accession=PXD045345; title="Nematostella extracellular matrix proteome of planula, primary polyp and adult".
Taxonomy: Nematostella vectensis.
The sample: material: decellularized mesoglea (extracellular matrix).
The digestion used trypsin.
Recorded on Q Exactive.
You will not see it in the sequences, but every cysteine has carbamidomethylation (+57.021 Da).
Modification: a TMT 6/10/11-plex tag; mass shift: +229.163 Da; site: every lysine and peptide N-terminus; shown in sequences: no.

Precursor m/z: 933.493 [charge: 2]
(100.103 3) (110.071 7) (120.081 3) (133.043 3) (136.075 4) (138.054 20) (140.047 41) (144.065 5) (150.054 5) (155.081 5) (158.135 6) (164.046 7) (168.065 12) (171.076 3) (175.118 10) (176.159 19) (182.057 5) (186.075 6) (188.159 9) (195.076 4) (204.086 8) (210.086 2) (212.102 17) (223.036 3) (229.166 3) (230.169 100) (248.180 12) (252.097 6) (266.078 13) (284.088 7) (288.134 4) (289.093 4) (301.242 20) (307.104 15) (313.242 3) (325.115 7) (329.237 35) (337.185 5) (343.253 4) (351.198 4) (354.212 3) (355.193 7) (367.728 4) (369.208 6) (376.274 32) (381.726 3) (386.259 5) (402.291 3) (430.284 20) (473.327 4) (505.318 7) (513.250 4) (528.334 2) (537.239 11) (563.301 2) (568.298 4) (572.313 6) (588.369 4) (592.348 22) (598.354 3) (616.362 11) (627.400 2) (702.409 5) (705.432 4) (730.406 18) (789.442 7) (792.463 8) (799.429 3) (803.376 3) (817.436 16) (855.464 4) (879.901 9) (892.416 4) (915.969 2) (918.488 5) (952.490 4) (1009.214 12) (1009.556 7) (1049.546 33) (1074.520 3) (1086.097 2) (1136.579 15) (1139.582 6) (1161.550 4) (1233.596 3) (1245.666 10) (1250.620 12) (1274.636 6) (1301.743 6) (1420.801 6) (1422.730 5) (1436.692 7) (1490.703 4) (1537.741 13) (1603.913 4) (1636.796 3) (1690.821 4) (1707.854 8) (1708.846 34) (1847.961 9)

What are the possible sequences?
VTWNSPCSISEK
Estimated probability: 99%

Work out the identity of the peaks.
133.043 = imm C(cam), 230.169 = intact tag, 301.242 = a1, 329.237 = b1, 376.274 = y1, 402.291 = a2, 430.284 = b2, 505.318 = y2, 588.369 = a3, 592.348 = y3, 598.354 = b3-H2O, 616.362 = b3, 702.409 = a4, 705.432 = y4, 730.406 = b4, 789.442 = a5, 792.463 = y5, 799.429 = b5-H2O, 817.436 = b5, 952.490 = y6, 1049.546 = y7, 1074.520 = b7, 1136.579 = y8, 1161.550 = b8, 1233.596 = y9-NH3, 1250.620 = y9, 1274.636 = b9, 1436.692 = y10, 1490.703 = b11, 1537.741 = y11

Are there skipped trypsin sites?
Missed cleavages: none.